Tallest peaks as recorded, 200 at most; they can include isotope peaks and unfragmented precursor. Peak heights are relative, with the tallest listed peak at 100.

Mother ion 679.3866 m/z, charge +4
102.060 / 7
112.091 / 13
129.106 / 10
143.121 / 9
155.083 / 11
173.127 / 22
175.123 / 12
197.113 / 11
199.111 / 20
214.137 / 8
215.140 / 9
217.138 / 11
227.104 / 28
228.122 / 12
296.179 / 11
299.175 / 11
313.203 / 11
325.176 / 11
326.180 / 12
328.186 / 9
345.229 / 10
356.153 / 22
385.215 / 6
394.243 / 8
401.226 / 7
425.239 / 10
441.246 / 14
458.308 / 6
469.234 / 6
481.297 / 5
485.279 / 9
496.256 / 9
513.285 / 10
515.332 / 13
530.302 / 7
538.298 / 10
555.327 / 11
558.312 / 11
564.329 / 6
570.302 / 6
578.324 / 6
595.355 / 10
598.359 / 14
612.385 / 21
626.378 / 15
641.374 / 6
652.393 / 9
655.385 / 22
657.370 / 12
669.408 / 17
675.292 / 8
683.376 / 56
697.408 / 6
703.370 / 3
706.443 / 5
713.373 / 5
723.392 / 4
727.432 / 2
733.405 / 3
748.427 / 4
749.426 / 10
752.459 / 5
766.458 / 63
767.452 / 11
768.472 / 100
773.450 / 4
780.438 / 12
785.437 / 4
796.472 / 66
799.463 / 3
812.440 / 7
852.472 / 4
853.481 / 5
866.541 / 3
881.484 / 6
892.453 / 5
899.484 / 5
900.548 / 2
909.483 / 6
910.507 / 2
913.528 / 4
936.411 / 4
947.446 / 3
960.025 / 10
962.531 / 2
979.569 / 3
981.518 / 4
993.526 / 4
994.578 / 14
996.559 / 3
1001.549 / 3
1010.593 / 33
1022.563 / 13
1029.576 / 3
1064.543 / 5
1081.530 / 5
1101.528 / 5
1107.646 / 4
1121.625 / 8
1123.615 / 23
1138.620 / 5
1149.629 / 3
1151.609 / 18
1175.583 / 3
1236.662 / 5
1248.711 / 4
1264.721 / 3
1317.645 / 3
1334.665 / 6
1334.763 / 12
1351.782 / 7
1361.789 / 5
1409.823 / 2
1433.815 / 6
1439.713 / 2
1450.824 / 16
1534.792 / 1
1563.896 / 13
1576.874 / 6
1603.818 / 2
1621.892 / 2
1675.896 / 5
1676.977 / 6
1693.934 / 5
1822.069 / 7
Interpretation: AVGRELGLPEEIVGRQPFPGPGLGIR [98%]
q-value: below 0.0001
Species: Corynebacterium glutamicum
Measured neutral mass: 2713.517 Da
Residues whose order the peaks leave open: A1-E5, L6-G7, P9-E10, G14-R15, G24-R26
Peak annotations: 143.12 (a2) | 345.23 (y3) | 458.31 (y4) | 469.23 (internal-LPEE) | 496.26 (b5-NH3) | 513.29 (b5) | 515.33 (y5) | 595.36 (y6-NH3) | 612.39 (y6) | 669.41 (y7) | 683.38 (b7) | 749.43 (y8-NH3) | 766.46 (y8) | 768.47 (a8) | 780.44 (b15-NH3 2+) | 796.47 (b8) | 913.53 (y9) | 960.03 (y18 2+) | 1010.59 (y10) | 1022.56 (b10) | 1121.63 (y11-NH3) | 1123.62 (a11) | 1138.62 (y11) | 1151.61 (b11) | 1351.78 (y13) | 1433.82 (y14-NH3) | 1450.82 (y14) | 1563.90 (y15) | 1576.87 (b15) | 1675.90 (y16-NH3)

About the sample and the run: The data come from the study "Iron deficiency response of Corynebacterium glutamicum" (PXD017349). Species: Corynebacterium glutamicum ATCC 13032. Recorded for this sample: strain: ATCC 13032; genotype: wild type; material: cells; medium: glucose minimal medium; time: late exponential phase; treatment: regular iron; dose: 36 µM iron. Digestion of the proteins employed trypsin. The data come from TripleTOF 6600.